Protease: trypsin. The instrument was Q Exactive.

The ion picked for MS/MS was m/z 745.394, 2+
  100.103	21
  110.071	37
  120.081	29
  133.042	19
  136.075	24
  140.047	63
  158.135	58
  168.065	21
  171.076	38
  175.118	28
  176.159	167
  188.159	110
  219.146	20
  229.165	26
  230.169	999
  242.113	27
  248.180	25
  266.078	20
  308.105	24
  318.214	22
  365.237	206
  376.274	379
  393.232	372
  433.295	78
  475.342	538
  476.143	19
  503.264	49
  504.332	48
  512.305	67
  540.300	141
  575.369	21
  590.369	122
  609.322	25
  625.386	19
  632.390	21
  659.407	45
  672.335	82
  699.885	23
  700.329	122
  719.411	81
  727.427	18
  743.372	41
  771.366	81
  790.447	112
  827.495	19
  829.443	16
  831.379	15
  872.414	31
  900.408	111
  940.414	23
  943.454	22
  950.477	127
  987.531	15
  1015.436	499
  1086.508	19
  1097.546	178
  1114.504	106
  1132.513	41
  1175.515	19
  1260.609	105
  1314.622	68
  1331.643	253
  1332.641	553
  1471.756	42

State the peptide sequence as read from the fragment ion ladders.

Neutral precursor mass: 1488.773 Da, from m/z 745.394 at charge 2+.

y series, C-terminal residue first, counted from water plus a proton (19.018):
y1 376.274: +357.256 = K(+229.16)
y2 475.342: +99.068 = V
y3 590.369: +115.027 = D
y4 719.411: +129.042 = E
y5 790.447: +71.036 = A
y6 950.477: +160.030 = C(+57.02)
y7 1097.546: +147.069 = F
From the end of the y ladder to the whole peptide (MH+): 392.23 = Y with the terminal +229.16

b series, read from the N-terminus, starting from a proton (1.007):
b1 393.232: +392.225 = Y with the terminal +229.16
b2 540.300: +147.068 = F
b3 700.329: +160.029 = C(+57.02)
b4 771.366: +71.037 = A
b5 900.408: +129.042 = E
b6 1015.436: +115.028 = D
b7 1114.504: +99.068 = V
Step from the last b ion to MH+ less water: 357.27 = K(+229.16)

The sequence assigned to this spectrum is (tmt)-YFC(cam)AEDVK(tmt), and its computed mass is 1488.769 Da.

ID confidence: confident, 99%
Peak annotations:
- 230.169: tag ion
- 475.342: y2
- 1015.436: b6
- 376.274: y1
- 393.232: b1
- 365.237: a1
- 1097.546: y7
- 540.300: b2
- 950.477: y6
- 700.329: b3
- 590.369: y3
- 790.447: y5
- 900.408: b5
- 1114.504: b7
- 672.335: a3
- 771.366: b4
- 719.411: y4
- 512.305: a2
- 743.372: a4
- 872.414: a5
- 120.081: imm F
- 136.075: imm Y
- 308.105: internal-FC(cam)
- 133.042: imm C(cam)
- 476.143: internal-C(cam)AED
- 1086.508: a7